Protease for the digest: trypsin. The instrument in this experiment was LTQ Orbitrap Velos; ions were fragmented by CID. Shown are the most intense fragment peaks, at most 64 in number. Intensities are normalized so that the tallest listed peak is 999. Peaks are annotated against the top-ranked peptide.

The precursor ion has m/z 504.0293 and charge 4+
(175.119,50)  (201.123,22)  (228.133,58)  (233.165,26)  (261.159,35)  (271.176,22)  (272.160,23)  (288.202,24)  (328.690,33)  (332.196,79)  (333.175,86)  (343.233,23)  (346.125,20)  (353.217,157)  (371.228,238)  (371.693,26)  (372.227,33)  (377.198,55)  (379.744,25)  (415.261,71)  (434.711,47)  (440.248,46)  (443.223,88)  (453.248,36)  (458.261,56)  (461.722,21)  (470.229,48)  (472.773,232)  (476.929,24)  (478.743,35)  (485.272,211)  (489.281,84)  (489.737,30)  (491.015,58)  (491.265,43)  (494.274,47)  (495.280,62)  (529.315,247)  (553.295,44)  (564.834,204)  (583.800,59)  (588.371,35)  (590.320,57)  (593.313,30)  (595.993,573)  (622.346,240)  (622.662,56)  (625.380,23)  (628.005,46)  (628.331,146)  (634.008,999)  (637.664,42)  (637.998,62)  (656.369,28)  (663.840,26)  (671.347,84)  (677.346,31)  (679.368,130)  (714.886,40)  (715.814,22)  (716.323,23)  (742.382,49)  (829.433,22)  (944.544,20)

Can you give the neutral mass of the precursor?
M = (m/z − 1.00728) × 4 = 2012.088 Da.

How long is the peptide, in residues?
The peptide is 19 residues long.

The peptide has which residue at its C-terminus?
Lysine, i.e. K.

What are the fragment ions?
228.13 → b2
328.69 → b6++
353.22 → y10+++
371.23 → y7-NH3++
377.20 → b7-NH3++
379.74 → y7++
415.26 → y8++
434.71 → b8-NH3++
440.25 → b4-NH3
443.22 → b8++
453.25 → y13+++
470.23 → b9-NH3++
472.77 → y9++
476.93 → y14+++
478.74 → b9++
529.32 → y10++
553.30 → y16+++
564.83 → y11++
588.37 → y5
595.99 → y17+++
622.35 → y12++
634.01 → y18+++
656.37 → b6
663.84 → b13++
679.37 → y13++
714.89 → y14++
829.43 → y16++
944.54 → y9

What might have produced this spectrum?
* INKTQANDALN(deam)AAVEAIKK | 99%

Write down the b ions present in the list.
b2, b6, b8, b9 and b13.

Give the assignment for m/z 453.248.
m/z 453.248 is y13+++: the last 13 residues (NDALNAAVEAIKK), charge 3+.